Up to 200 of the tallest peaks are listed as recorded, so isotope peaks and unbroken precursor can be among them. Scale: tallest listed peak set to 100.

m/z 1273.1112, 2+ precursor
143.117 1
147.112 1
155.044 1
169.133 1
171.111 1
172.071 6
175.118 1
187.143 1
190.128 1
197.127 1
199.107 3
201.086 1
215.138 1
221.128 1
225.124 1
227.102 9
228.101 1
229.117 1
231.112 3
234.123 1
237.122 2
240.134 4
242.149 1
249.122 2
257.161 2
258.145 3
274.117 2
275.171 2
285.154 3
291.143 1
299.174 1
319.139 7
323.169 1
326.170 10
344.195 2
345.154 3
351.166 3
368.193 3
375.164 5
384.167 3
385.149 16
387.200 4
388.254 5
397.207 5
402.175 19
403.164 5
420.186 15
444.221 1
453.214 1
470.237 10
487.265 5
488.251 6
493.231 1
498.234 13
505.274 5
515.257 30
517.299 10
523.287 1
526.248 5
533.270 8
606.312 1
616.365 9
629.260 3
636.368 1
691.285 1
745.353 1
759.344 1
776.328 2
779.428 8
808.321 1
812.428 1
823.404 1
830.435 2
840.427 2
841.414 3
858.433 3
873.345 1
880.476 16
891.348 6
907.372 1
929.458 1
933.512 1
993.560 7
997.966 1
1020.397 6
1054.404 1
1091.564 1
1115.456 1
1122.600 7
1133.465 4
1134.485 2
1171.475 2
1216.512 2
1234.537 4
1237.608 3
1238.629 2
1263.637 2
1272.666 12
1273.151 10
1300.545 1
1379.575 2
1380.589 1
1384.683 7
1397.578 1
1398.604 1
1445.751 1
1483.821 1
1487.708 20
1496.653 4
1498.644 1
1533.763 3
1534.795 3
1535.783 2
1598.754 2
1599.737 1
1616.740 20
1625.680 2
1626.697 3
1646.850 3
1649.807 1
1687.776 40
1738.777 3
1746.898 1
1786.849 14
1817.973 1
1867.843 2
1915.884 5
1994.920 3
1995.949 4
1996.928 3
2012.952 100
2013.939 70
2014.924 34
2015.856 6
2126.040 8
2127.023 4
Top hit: GNFTLPEVAECFDEITYVELQK, probability 99%
Mods: none; Monoisotopic mass: 2544.2094 Da; Explained intensity: 68%; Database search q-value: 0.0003; Precursor neutral mass: 2544.208 Da; Order not shown by the fragments: G1-N2, F12-D13
Assignments: [(2012.952, "y17"), (2013.939, "y17 isotope"), (1687.776, "y14"), (515.257, "b5-H2O"), (1487.708, "y12"), (1616.740, "y13"), (402.175, "b4-H2O"), (880.476, "y7"), (420.186, "b4"), (1786.849, "y15"), (517.299, "y4"), (326.170, "int. PEV"), (227.102, "int. PE"), (616.365, "y5"), (2126.040, "y18"), (533.270, "b5"), (779.428, "y6"), (993.560, "y8"), (1122.600, "y9"), (1384.683, "y11"), (319.139, "b3"), (172.071, "b2"), (526.248, "int. PEVAE"), (403.164, "b4-NH3"), (505.274, "a5"), (1915.884, "y16"), (388.254, "y3"), (397.207, "int. PEVA"), (231.112, "int. FT-H2O"), (258.145, "y2-NH3"), (629.260, "int. PEVAEC"), (841.414, "b8-NH3"), (199.107, "int. PE-CO"), (1994.920, "y17-H2O"), (858.433, "b8"), (275.171, "y2"), (257.161, "y2-H2O"), (830.435, "a8"), (840.427, "b8-H2O"), (249.122, "int. FT"), (147.112, "y1"), (197.127, "int. TL-H2O"), (291.143, "a3"), (155.044, "b2-NH3"), (215.138, "int. TL"), (493.231, "int. TYVE"), (187.143, "int. TL-CO"), (242.149, "int. LQ"), (997.966, "y17-H2O++"), (221.128, "int. FT-CO"), (201.086, "int. AE"), (171.111, "int. VA"), (229.117, "int. EV"), (143.117, "int. VA-CO")]

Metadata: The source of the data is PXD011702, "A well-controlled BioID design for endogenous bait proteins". Species of origin: Homo sapiens. Conditions of this sample: strain: HCT116; material: cells; treatment: doxorubicin and biotin; dose: doxorubicin 1 µM; biotin 50 µM; time: 24 h; medium: McCoy's 5A with dialyzed FBS; extract: streptavidin enrichment of biotinylated proteins. Digestion of the proteins employed trypsin. Acquisition instrument: Q Exactive. Processing: isotope clusters collapsed and converted to charge 1; other peaks left as measured.